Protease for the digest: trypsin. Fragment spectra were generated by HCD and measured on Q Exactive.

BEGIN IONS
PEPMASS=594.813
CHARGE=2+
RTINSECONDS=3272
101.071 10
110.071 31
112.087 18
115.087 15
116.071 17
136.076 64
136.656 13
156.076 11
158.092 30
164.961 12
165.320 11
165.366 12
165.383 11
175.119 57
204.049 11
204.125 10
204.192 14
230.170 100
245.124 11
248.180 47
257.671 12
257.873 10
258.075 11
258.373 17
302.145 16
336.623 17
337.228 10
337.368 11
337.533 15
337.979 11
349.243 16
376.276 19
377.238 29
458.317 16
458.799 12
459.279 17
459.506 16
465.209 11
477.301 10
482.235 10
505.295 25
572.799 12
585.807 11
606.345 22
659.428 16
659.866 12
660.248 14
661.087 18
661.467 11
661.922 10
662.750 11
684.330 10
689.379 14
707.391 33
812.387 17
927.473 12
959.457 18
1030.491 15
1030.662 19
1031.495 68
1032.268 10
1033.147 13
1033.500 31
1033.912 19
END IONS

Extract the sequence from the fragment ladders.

The precursor appears at m/z 594.813 with charge 2+; its neutral mass is 1187.611 Da.

y ladder, read from the C-terminal end, beginning with water plus a proton (19.018):
y1 175.119: +156.101 = R
y(n) 482.235: +307.116 = maybe C(+57.02) + F; order not shown
y(n) 684.330: +202.095 = maybe A + M, or T + T; order not shown
y(n) 812.387: +128.057 = Q
Delta (MH+ - last y): 376.23 = F with the terminal +229.16

The b ladder begins at 1.007 (a proton) and is read from the N-terminus:
b1 377.238: +376.231 = F with the terminal +229.16
b2 505.295: +128.057 = Q
b3 606.345: +101.050 = T
b4 707.391: +101.046 = T
b6 927.473: +220.082 = maybe G + Y; order not shown
From the end of the b ladder to the whole peptide (MH+, less water): 243.14 = maybe R + S; order not shown

Between the cleavages of b 927.473 and y 175.119, by the precursor mass: 87.03 = S

Putting the steps together: [+229.1629]-FQTT[220.082 Da]SR. This is not a full sequence.

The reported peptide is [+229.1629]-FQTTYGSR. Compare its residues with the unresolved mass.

220.082 Da is YG, whose residues add up to 220.085.
Peptide mass: 1187.614 Da (calculated).

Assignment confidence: very high
Peaks accounted for: 101.071 is immonium Q | 112.087 is immonium R-NH3 | 136.076 is immonium Y | 158.092 is y1-NH3 | 175.119 is y1 | 230.170 is cleaved tag | 245.124 is y2-NH3 | 302.145 is y3-NH3 | 349.243 is a1 | 377.238 is b1 | 465.209 is y4-NH3 | 477.301 is a2 | 482.235 is y4 | 505.295 is b2 | 585.807 is precursor-H2O++ | 606.345 is b3 | 684.330 is y6 | 689.379 is b4-H2O | 707.391 is b4 | 812.387 is y7 | 927.473 is b6